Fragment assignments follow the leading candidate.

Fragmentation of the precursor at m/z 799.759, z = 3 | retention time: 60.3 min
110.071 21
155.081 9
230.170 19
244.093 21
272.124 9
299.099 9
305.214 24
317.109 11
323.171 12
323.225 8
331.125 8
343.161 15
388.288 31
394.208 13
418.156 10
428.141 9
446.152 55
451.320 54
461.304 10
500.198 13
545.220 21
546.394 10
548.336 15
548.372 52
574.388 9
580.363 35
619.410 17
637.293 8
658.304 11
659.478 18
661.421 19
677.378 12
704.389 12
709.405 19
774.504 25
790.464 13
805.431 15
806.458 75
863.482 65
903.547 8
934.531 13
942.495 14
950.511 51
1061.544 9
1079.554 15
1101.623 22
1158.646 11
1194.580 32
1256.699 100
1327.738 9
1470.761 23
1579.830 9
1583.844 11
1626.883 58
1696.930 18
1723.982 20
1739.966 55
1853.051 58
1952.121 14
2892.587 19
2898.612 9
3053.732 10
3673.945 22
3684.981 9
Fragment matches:
155.081,internal GP
244.093,internal NE
299.099,b3-H2O
305.214,tag ion
317.109,b3
331.125,internal SNE
343.161,internal NEV
418.156,a4
428.141,b4-H2O
446.152,b4
451.320,y1
545.220,b5
546.394,internal LK(+304.21)
548.336,internal K(+304.21)D
580.363,y2
658.304,b6
659.478,internal LLK(+304.21)
661.421,internal LK(+304.21)D
677.378,internal K(+304.21)DE
709.405,y3
774.504,internal LLK(+304.21)D
790.464,internal LK(+304.21)DE
805.431,y9-NH3^2+
806.458,y4
863.482,y5
950.511,y6
1061.544,y7-H2O
1079.554,y7
1194.580,y8
1626.883,y9
1739.966,y10
1853.051,y11
1952.121,y12
Peptide call: DSNEVLLK(+304.21)DESGPEEK(+304.21) - very high
Modifications: a TMTpro tag on K8 and a TMTpro tag on K16; Explained intensity: 61%; Stretches of unproven order: D1-N3

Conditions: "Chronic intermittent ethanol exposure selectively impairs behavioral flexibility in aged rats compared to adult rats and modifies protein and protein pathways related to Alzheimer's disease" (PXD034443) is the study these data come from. The sample was prepared from Rattus norvegicus. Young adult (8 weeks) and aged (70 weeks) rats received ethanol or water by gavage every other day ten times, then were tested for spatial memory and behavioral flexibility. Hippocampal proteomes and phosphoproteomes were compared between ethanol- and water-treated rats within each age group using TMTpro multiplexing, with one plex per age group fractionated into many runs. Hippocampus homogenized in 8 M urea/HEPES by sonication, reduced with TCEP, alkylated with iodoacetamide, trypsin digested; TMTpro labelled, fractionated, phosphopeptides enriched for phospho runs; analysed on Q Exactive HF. Sample details: material: hippocampus; time: young adult (8 weeks old at start); tmt mix: ethanol gavage and water gavage rats; fraction: 7. Proteins were digested with trypsin. Tandem mass spectra were obtained on Q Exactive HF.